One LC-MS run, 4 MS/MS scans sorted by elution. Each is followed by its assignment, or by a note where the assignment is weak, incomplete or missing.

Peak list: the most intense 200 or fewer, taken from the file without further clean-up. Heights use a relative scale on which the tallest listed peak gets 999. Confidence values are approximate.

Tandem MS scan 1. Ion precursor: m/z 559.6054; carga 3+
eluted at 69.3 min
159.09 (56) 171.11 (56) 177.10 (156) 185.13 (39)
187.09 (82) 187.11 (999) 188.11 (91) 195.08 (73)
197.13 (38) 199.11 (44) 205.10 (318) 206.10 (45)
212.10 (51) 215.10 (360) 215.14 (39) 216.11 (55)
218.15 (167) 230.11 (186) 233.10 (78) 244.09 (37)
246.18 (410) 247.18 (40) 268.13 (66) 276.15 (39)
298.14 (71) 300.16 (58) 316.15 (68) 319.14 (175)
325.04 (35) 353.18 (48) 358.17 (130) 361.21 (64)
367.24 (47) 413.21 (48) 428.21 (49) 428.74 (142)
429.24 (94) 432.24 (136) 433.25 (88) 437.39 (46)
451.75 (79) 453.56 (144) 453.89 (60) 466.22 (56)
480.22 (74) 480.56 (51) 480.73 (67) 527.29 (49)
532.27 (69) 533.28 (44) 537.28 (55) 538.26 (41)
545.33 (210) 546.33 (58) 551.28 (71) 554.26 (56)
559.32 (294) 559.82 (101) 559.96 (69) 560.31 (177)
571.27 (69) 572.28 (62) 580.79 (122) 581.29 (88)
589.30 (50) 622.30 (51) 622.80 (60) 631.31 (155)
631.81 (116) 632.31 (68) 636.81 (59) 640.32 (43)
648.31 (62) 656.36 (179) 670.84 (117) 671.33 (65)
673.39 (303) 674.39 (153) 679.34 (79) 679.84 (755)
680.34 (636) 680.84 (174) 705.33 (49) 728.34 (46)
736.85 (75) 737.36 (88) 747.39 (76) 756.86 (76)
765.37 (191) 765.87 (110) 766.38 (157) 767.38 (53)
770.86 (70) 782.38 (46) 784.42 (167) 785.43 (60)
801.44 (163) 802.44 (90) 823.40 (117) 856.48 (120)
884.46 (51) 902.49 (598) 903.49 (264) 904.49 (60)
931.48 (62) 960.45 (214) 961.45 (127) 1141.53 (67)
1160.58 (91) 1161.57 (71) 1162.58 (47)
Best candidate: FGNPTSLHSFGQE(cam)AK, 60%; else FGNPTSLH(cam)SFGQEAK, 10%
The peaks do not settle the modification site.
Peaks accounted for for the first candidate: 218.15: y2, 532.27: y4, 589.30: y5, 823.40: y7, 960.45: y8, 537.28: y9++, 1160.58: y10, 580.79: y10++, 631.31: y11++, 679.84: y12++, 453.56: y12+++, 736.85: y13++, 765.37: y14++, 205.10: b2, 319.14: b3, 622.30: y11-H2O++, 622.80: y11-NH3++, 670.84: y12-H2O++, 728.34: y13-NH3++, 756.86: b14-H2O++, 177.10: a2, 206.10: b2 isotope, 453.89: y12+++ isotope, 581.29: y10++ isotope, 631.81: y11++ isotope, 632.31: y11++ 2nd isotope, 671.33: y12-H2O++ isotope, 680.34: y12++ isotope, 680.84: y12++ 2nd isotope, 765.87: y14++ isotope, 961.45: y8 isotope

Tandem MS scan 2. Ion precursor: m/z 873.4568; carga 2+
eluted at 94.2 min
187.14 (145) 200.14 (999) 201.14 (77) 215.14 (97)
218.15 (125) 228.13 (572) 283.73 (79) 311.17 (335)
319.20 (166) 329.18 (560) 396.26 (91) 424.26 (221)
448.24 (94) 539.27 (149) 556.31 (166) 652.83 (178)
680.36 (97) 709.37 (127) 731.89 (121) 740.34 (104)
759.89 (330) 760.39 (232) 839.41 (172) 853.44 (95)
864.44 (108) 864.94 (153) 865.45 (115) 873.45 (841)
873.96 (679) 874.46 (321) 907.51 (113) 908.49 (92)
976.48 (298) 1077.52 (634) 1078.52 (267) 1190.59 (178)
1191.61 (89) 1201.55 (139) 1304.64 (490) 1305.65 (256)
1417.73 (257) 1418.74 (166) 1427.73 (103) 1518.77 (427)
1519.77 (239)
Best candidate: (cam)-GITINITHVEYETAK, 70%
Peaks accounted for: 218.15: y2, 319.20: y3, 448.24: y4, 740.34: y6, 839.41: y7, 976.48: y8, 1077.52: y9, 1190.59: y10, 1304.64: y11, 652.83: y11++, 1417.73: y12, 709.37: y12++, 1518.77: y13, 759.89: y13++, 228.13: b2, 329.18: b3, 556.31: b5, 907.51: b8, 1427.73: b12, 311.17: b3-H2O, 424.26: b4-H2O, 200.14: a2, 864.44: precursor-H2O++, 864.94: precursor-NH3++, 873.45: precursor++, 187.14: int. IT-CO, 215.14: int. IT, 201.14: a2 isotope, 760.39: y13++ isotope, 865.45: precursor-NH3++ isotope, 873.96: precursor++ isotope, 874.46: precursor++ 2nd isotope, 1078.52: y9 isotope, 1305.65: y11 isotope, 1418.74: y12 isotope, 1519.77: y13 isotope

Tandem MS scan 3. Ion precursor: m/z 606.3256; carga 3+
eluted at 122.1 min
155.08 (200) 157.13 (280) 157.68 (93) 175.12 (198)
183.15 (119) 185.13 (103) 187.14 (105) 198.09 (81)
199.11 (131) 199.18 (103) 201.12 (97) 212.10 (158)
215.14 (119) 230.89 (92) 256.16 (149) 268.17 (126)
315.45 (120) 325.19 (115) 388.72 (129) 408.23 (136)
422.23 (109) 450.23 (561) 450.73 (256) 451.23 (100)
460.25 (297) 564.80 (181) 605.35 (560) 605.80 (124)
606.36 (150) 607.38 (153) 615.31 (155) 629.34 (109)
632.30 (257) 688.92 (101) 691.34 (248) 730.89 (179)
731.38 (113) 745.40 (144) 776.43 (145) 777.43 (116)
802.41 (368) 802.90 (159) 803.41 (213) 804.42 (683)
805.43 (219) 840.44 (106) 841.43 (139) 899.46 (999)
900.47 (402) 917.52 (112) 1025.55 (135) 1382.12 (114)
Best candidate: LNDKGYIIPGLGDIGDR with an M+1 precursor, 99%
Peaks accounted for: 175.12: y1, 460.25: y4, 632.30: y6, 745.40: y7, 802.41: y8, 899.46: y9, 450.23: y9++, 691.34: b6, 804.42: b7, 917.52: b8, 776.43: a7, 155.08: int. PG, 268.17: int. IPG, 325.19: int. PGLG, 450.73: y9++ isotope, 777.43: a7 isotope, 803.41: y8 isotope, 805.43: b7 isotope, 900.47: y9 isotope

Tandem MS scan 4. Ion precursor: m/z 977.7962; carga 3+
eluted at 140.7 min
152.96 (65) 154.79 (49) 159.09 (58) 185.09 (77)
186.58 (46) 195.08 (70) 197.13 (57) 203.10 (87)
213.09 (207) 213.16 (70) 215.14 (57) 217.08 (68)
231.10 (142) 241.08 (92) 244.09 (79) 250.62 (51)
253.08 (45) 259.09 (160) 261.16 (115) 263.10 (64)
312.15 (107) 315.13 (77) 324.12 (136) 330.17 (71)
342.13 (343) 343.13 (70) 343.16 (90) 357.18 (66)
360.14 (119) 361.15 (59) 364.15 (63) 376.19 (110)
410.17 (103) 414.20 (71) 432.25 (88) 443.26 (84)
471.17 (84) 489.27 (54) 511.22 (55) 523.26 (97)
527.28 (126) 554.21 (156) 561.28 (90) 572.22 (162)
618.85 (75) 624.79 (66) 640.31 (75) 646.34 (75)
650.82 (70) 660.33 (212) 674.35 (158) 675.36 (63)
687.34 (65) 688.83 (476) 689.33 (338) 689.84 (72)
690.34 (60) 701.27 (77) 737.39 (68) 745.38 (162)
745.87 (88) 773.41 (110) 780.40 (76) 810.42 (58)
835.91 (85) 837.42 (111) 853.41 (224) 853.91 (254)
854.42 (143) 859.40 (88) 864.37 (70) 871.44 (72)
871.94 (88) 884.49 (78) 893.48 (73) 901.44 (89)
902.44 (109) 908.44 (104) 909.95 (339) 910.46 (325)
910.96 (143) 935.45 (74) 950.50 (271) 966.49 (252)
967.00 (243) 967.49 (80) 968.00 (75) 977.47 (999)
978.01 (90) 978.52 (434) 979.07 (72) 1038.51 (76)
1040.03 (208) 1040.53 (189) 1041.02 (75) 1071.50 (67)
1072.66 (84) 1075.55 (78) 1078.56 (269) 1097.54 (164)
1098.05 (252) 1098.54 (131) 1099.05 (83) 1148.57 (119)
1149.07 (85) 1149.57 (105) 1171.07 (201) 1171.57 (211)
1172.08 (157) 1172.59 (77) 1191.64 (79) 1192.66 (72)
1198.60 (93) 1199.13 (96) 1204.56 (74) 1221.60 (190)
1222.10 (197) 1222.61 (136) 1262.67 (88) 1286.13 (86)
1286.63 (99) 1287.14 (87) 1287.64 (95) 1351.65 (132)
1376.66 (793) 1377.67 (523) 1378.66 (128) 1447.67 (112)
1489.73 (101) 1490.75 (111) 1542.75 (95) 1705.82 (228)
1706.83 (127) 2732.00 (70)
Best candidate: ETEETFDFIISEIPFSHAFEEERK with an M+1 precursor, 99%
Peaks accounted for: 432.25: y3, 837.42: y6, 908.44: y7, 523.26: y8++, 640.31: y10++, 1376.66: y11, 688.83: y11++, 1489.73: y12, 745.38: y12++, 1705.82: y14, 853.41: y14++, 909.95: y15++, 966.49: y16++, 1040.03: y17++, 1097.54: y18++, 1171.07: y19++, 1221.60: y20++, 1286.13: y21++, 231.10: b2, 360.14: b3, 901.44: y15-NH3++, 213.09: b2-H2O, 342.13: b3-H2O, 471.17: b4-H2O, 572.22: b5-H2O, 203.10: a2, 217.08: int. SE, 241.08: int. EE-H2O, 259.09: int. EE, 261.16: int. FI, 263.10: int. FD, 364.15: int. TFD, 376.19: int. DFI, 410.17: int. FDF, 489.27: int. DFII, 511.22: int. TFDF, 361.15: b3 isotope, 689.33: y11++ isotope, 853.91: y14++ isotope, 854.42: y14++ 2nd isotope, 967.00: y16++ isotope, 967.49: y16++ 2nd isotope, 968.00: y16++ 3rd isotope, 1040.53: y17++ isotope, 1041.02: y17++ 2nd isotope, 1171.57: y19++ isotope, 1172.08: y19++ 2nd isotope, 1172.59: y19++ 3rd isotope, 1222.10: y20++ isotope, 1222.61: y20++ 2nd isotope, 1286.63: y21++ isotope, 1287.14: y21++ 2nd isotope, 1287.64: y21++ 3rd isotope, 1377.67: y11 isotope, 1706.83: y14 isotope

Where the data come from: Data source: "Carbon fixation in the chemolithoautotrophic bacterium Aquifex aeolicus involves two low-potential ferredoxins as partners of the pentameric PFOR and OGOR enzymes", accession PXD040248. Origin (species): Aquifex aeolicus. Cells lysed, total soluble and membrane proteins solubilised in 5% SDS, trypsin digested on S-Trap micro columns; nano-LC C18 (EASY-spray) on Q Exactive Plus, top-10 data-dependent acquisition, Proteome Discoverer/Sequest search. Sample details: strain: VF5; material: cells; medium: SME mineral medium with H2/CO2 and thiosulfate; time: late exponential phase; extract: soluble fraction. Protease used: trypsin. Dissociation method: HCD.